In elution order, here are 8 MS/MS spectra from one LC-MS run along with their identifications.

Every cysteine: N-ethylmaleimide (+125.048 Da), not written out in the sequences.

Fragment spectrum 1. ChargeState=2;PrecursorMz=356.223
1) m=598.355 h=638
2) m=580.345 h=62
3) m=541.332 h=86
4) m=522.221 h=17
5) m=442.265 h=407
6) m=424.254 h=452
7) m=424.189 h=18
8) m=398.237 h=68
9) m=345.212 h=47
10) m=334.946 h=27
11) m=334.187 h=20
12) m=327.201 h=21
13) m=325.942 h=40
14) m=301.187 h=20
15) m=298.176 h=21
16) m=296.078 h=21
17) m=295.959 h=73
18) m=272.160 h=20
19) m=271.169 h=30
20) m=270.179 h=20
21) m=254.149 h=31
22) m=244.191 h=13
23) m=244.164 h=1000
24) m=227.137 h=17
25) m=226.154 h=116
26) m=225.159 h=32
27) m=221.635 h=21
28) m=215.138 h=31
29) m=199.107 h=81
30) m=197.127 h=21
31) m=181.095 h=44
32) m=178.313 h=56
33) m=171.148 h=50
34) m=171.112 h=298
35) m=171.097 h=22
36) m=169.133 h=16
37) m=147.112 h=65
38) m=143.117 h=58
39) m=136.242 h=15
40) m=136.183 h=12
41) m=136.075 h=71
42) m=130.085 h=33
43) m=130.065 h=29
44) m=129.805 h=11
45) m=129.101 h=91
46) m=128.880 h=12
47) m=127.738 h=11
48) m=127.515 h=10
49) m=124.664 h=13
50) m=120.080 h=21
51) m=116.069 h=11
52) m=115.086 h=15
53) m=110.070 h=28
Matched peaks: 147.112 -> y1, 244.164 -> y2, 345.212 -> y3, 442.265 -> y4, 221.635 -> y4(2+), 541.332 -> y5, 271.169 -> y5(2+), 598.355 -> y6, 171.112 -> b2, 270.179 -> b3, 129.101 -> y1-18, 130.085 -> y1-17, 226.154 -> y2-18, 227.137 -> y2-17, 327.201 -> y3-18, 424.254 -> y4-18, 580.345 -> y6-18, 143.117 -> a2, 169.133 -> int. VP-28, 181.095 -> int. PT-18, 197.127 -> int. VP, 199.107 -> int. PT, 254.149 -> int. GVP, 298.176 -> int. VPT
Putative peptide: IGVPTPK
Confidence: 0.99
Mods: none; Intensity explained: 82%; Backbone bonds with an ion: 6 of 6; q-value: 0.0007

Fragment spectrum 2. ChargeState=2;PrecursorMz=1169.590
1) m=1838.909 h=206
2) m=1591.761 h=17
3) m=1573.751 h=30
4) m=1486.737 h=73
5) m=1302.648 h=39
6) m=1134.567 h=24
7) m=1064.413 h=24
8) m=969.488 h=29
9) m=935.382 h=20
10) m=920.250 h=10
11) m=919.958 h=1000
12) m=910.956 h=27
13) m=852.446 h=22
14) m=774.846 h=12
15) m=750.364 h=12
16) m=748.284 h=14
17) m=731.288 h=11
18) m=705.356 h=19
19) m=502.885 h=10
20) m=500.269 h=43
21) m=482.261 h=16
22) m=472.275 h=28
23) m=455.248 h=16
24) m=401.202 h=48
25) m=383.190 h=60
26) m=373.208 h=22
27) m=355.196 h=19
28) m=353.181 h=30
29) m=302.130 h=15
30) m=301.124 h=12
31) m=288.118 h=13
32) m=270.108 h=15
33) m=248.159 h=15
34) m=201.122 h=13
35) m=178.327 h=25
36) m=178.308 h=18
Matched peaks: 248.159 -> y2, 750.364 -> y8, 1134.567 -> y12, 1302.648 -> y14, 1486.737 -> y16, 1573.751 -> y17, 1838.909 -> y20, 919.958 -> y20(2+), 969.488 -> y21(2+), 288.118 -> b3, 401.202 -> b4, 500.269 -> b5, 852.446 -> b9, 910.956 -> y20-18(2+), 270.108 -> b3-18, 383.190 -> b4-18, 482.261 -> b5-18, 373.208 -> a4, 472.275 -> a5, 201.122 -> int. SL, 353.181 -> int. PPAS
Putative peptide: EASLVPPASPSPAPSSISGSAAETK
Confidence: 0.90
Mods: none; Intensity explained: 88%; Backbone bonds with an ion: 9 of 24; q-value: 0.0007; Organism: Rhodotorula toruloides

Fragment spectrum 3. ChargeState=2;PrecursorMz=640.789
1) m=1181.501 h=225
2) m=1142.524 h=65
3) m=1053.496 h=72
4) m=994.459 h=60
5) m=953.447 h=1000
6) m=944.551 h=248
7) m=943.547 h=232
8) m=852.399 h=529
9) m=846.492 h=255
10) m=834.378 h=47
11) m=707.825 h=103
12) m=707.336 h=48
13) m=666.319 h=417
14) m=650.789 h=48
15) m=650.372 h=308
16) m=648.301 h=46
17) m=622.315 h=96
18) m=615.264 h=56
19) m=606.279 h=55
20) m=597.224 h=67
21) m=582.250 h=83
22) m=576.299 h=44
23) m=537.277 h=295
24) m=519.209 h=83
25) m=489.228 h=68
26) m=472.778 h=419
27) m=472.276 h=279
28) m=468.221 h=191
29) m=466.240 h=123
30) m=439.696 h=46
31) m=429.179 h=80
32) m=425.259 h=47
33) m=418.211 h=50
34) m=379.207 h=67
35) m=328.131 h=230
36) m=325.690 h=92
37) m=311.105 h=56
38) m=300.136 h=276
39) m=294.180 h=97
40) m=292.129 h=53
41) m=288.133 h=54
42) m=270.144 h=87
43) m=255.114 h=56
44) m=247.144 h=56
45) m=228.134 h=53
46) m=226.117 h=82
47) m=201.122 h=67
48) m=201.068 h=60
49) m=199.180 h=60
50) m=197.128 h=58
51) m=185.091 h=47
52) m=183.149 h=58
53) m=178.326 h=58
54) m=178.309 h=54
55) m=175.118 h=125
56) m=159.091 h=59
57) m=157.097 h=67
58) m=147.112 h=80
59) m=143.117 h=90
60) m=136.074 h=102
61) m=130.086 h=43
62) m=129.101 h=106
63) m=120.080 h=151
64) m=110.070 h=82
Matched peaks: 175.118 -> y1, 379.207 -> y3, 466.240 -> y4, 537.277 -> y5, 666.319 -> y6, 852.399 -> y7, 953.447 -> y8, 1181.501 -> y9, 328.131 -> b2, 429.179 -> b3, 615.264 -> b4, 468.221 -> y8-18(2+), 582.250 -> y9-18(2+), 300.136 -> a2, 288.133 -> int. TW, 292.129 -> int. SGF, 120.080 -> F immonium, 159.091 -> W immonium
Putative peptide: VCTWEASGFR
Confidence: 0.99
Mods: only the fixed ones; Intensity explained: 48%; Backbone bonds with an ion: 8 of 9; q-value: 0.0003

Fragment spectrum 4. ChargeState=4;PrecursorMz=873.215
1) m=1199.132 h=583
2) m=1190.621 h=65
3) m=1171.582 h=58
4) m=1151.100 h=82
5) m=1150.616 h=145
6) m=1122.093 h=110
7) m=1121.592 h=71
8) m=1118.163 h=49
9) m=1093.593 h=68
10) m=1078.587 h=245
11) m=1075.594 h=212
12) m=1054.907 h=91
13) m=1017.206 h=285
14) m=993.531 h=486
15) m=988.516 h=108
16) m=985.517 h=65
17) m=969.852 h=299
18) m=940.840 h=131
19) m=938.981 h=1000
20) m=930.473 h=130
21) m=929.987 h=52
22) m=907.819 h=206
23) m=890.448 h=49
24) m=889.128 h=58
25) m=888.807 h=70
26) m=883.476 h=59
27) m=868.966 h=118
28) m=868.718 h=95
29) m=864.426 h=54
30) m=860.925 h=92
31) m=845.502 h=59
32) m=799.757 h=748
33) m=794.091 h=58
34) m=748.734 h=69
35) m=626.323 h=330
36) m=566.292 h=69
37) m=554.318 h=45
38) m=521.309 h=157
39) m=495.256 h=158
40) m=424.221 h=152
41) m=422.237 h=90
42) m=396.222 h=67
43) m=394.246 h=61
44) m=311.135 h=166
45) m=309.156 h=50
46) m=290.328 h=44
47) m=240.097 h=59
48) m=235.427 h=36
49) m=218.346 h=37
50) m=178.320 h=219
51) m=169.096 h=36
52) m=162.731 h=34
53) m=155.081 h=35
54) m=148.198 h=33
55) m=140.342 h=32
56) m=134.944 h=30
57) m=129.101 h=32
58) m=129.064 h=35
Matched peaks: 890.448 -> y16(2+), 938.981 -> y17(2+), 626.323 -> y17(3+), 988.516 -> y18(2+), 1122.093 -> y21(2+), 1150.616 -> y22(2+), 1199.132 -> y23(2+), 799.757 -> y23(3+), 888.807 -> y26(3+), 907.819 -> y27(3+), 940.840 -> y28(3+), 969.852 -> y29(3+), 993.531 -> y30(3+), 1017.206 -> y31(3+), 1054.907 -> y32(3+), 1078.587 -> y33(3+), 883.476 -> b10, 1093.593 -> b12, 929.987 -> y17-18(2+), 930.473 -> y17-17(2+), 1190.621 -> y23-17(2+), 240.097 -> b2-17, 311.135 -> b3-17, 424.221 -> b4-17, 495.256 -> b5-17, 566.292 -> b6-17, 1075.594 -> b12-18, 868.718 -> parent-18(4+), 868.966 -> parent-17(4+), 155.081 -> int. GP, 309.156 -> int. PGPG, 521.309 -> int. PGPGLV
Putative peptide: QQALAASVGGPLPGPGLVPPQGPNTNSNANRRPTR
Confidence: 0.90
Mods: none; Intensity explained: 81%; Backbone bonds with an ion: 15 of 34; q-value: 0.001; Organism: Rhodotorula toruloides

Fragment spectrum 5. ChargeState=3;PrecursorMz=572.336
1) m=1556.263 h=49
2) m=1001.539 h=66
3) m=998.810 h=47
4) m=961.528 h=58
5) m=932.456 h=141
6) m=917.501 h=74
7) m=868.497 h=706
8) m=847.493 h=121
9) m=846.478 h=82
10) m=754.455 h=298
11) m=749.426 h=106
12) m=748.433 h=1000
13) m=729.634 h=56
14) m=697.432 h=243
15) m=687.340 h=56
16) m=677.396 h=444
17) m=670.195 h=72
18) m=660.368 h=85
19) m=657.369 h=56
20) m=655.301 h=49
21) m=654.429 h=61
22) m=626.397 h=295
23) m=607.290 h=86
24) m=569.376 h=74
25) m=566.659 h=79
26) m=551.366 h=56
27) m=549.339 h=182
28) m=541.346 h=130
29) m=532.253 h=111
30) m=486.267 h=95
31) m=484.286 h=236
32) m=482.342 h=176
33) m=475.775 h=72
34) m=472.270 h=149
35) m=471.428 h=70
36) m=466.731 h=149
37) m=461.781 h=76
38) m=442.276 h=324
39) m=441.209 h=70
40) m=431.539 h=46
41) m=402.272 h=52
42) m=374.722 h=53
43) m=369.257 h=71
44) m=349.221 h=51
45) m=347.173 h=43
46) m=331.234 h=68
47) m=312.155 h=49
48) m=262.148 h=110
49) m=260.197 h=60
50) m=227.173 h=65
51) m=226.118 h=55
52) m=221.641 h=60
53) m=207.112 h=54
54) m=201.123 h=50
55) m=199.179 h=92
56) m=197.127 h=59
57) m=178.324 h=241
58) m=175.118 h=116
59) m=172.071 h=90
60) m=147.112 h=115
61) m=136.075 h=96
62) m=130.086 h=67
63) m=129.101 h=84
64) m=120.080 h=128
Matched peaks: 147.112 -> y1, 260.197 -> y2, 331.234 -> y3, 402.272 -> y4, 549.339 -> y5, 677.396 -> y6, 748.433 -> y7, 374.722 -> y7(2+), 847.493 -> y8, 369.257 -> b3, 482.342 -> b4, 569.376 -> b5, 626.397 -> b6, 697.432 -> b7, 349.221 -> b7(2+), 754.455 -> b8, 868.497 -> b9, 484.286 -> b10(2+), 657.369 -> b13(2+), 129.101 -> y1-18, 130.086 -> y1-17, 660.368 -> y6-17, 1001.539 -> y10-17, 120.080 -> b2-17(2+), 551.366 -> b5-18, 475.775 -> b10-17(2+), 566.659 -> parent-17(3+), 172.071 -> int. GN, 199.179 -> int. LI-28, 201.123 -> int. IS, 227.173 -> int. LI, 347.173 -> int. AQF
Putative peptide: RVLISGAGNVAQFAALK
Confidence: 0.99
Mods: none; Intensity explained: 64%; Backbone bonds with an ion: 14 of 16; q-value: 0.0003

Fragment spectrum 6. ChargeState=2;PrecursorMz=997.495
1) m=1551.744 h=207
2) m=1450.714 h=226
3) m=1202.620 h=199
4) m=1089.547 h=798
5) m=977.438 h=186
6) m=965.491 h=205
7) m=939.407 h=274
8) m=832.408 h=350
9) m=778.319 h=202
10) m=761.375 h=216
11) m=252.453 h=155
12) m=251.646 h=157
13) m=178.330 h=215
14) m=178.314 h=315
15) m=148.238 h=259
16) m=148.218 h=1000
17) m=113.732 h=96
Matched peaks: 761.375 -> y7, 832.408 -> y8, 1089.547 -> y11, 1202.620 -> y12, 1450.714 -> y14, 1551.744 -> y15, 965.491 -> parent-64(2+)
Putative peptide: AAQTATTM(ox)IGTVASEIAGER
Confidence: 0.90
Mods: oxidation on M8; Intensity explained: 43%; Backbone bonds with an ion: 6 of 19; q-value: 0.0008

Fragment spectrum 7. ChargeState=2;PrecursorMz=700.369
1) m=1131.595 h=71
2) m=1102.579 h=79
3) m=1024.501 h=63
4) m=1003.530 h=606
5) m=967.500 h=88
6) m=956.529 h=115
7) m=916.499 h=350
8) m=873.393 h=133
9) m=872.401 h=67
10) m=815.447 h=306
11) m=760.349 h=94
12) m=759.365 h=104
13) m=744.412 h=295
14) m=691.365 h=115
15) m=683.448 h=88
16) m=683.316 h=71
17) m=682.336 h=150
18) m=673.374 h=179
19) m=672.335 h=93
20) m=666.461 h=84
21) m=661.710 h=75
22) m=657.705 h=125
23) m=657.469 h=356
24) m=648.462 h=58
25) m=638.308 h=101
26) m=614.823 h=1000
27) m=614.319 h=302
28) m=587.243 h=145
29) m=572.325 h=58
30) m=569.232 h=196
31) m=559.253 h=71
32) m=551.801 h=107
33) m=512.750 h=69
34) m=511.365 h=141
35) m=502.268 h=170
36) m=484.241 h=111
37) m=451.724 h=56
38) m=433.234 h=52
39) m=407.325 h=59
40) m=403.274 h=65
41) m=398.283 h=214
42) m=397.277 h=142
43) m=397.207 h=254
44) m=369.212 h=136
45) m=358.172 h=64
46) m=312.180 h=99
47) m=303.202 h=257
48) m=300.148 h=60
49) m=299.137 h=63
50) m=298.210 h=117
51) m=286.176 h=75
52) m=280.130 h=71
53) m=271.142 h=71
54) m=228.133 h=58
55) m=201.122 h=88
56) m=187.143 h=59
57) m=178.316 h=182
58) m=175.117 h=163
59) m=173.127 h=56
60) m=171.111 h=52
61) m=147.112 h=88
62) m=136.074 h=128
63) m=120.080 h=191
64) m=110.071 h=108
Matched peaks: 175.117 -> y1, 312.180 -> y2, 572.325 -> y4, 673.374 -> y5, 744.412 -> y6, 815.447 -> y7, 916.499 -> y8, 1003.530 -> y9, 502.268 -> y9(2+), 551.801 -> y10(2+), 397.207 -> b4, 484.241 -> b5, 280.130 -> b3-18, 638.308 -> b7-18, 369.212 -> a4, 691.365 -> parent-18(2+), 286.176 -> int. SVV, 110.071 -> H immonium, 120.080 -> F immonium
Putative peptide: (pyro)-QSVVSTAATFIHR
Confidence: 0.99
Mods: cyclisation to pyroglutamate on the N-terminus; Intensity explained: 38%; Backbone bonds with an ion: 9 of 12; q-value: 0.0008

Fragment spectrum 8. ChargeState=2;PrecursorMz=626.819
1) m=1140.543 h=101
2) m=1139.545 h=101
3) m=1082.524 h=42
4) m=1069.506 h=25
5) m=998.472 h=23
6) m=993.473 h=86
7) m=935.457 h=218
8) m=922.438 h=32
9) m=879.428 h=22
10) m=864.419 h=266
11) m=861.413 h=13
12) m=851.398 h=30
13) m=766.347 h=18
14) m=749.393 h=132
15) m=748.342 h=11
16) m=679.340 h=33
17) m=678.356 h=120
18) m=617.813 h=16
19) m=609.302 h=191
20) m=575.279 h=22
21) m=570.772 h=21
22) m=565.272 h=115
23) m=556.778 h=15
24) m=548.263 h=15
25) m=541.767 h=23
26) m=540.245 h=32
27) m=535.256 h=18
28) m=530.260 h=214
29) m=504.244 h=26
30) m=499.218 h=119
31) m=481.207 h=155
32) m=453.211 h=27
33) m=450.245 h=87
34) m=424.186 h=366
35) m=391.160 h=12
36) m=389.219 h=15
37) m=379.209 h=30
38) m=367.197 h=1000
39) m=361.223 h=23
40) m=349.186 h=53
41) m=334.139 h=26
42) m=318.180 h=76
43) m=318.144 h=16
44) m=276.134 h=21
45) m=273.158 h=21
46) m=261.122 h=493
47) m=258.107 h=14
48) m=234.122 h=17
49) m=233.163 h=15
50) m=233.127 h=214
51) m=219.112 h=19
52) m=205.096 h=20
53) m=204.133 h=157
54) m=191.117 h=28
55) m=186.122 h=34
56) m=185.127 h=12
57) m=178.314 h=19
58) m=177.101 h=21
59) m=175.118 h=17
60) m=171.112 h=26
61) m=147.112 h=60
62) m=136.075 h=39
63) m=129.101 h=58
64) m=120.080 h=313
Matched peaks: 175.118 -> y1, 379.209 -> y3, 450.245 -> y4, 565.272 -> y5, 678.356 -> y6, 749.393 -> y7, 864.419 -> y8, 935.457 -> y9, 1082.524 -> y10, 541.767 -> y10(2+), 1139.545 -> y11, 171.112 -> b2, 318.180 -> b3, 389.219 -> b4, 504.244 -> b5, 575.279 -> b6, 361.223 -> a4, 617.813 -> parent-18(2+), 258.107 -> int. ADA, 276.134 -> int. GFA, 334.139 -> int. FAD, 391.160 -> int. GFAD, 120.080 -> F immonium, 1140.543 -> y11 isotope
Putative peptide: LGFADALDAGFR
Confidence: 0.99
Mods: none; Intensity explained: 33%; Backbone bonds with an ion: 10 of 11; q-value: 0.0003

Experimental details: The study covers Yarrowia lipolytica and Rhodotorula toruloides. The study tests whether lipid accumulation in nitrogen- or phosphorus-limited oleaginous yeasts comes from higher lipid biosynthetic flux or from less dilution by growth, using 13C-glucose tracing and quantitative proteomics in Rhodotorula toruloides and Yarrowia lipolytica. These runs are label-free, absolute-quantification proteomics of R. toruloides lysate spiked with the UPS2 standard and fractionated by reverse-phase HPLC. Sample conditions: strain: IFO0880; material: cells; method: label-free data-dependent acquisition, Orbitrap Fusion Lumos. Protease for the digest: trypsin. Frag. method: HCD.